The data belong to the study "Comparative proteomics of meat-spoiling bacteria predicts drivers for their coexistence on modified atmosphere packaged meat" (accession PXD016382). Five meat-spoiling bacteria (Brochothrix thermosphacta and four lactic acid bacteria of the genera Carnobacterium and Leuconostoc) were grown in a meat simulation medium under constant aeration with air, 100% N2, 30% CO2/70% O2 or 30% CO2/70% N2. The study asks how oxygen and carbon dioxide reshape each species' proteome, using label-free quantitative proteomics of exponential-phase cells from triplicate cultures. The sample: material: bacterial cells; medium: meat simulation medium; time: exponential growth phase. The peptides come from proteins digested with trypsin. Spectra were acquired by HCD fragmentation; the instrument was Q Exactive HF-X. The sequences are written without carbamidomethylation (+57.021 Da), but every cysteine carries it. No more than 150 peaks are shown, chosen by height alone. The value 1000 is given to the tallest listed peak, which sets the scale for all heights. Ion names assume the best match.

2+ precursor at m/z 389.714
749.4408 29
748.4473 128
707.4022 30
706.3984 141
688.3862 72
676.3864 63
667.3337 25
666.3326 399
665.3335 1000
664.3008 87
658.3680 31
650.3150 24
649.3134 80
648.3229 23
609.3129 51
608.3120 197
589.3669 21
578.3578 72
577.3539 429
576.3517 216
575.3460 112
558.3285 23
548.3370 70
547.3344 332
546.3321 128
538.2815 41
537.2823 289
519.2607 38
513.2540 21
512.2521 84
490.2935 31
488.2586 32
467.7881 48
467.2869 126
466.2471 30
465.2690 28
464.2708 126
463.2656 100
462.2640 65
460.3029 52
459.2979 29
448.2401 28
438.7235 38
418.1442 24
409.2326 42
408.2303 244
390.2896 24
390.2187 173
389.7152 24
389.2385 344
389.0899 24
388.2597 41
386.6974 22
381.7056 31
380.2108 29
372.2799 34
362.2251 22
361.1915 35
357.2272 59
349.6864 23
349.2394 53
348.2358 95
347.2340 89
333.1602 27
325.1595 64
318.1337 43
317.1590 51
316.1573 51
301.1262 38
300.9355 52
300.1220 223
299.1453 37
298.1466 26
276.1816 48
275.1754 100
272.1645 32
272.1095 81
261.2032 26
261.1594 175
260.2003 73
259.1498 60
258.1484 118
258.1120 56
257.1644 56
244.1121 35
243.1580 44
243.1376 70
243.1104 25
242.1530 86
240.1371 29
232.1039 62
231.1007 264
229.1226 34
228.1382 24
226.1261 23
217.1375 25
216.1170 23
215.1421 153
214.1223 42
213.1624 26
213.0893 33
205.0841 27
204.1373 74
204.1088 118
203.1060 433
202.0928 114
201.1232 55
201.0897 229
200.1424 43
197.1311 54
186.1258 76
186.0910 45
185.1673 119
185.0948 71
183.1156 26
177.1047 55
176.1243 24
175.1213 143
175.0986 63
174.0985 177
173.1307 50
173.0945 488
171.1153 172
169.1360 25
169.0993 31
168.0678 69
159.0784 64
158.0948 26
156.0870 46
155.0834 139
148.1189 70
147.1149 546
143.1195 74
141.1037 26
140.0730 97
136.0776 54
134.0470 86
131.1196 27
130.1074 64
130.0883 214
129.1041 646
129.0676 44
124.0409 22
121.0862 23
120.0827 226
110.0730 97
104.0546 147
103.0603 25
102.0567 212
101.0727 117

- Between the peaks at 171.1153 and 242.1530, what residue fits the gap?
  gap=71.0377; residue=alanine (A); residue mass=71.0371

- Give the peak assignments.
  y_1 +K 147.1149; y_2 +G 204.1373; y_3 +G 261.1594; y_4 +F 408.2303; y_6 +AE 608.3120; y_7 +G 665.3335; b_2 +IG 171.1153; b_3 +A 242.1530; y_1-H2O 129.1041; y_1-NH3 130.0883; y_2-H2O 186.1258; y_4-H2O 390.2187; y_5-H2O 519.2607; a_2 143.1195; precursor 2+ 389.7152; internal GAE 258.1120; E immonium 102.0567; F immonium 120.0827; E immonium M+1 103.0603; F immonium M+1 121.0862; y_1-H2O M+1 130.1074; y_1 M+1 148.1189; y_4 M+1 409.2326; y_6 M+1 609.3129; y_7 M+1 666.3326; y_7 M+2 667.3337

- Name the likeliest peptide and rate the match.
  IGAEFGGK
Match confidence: secure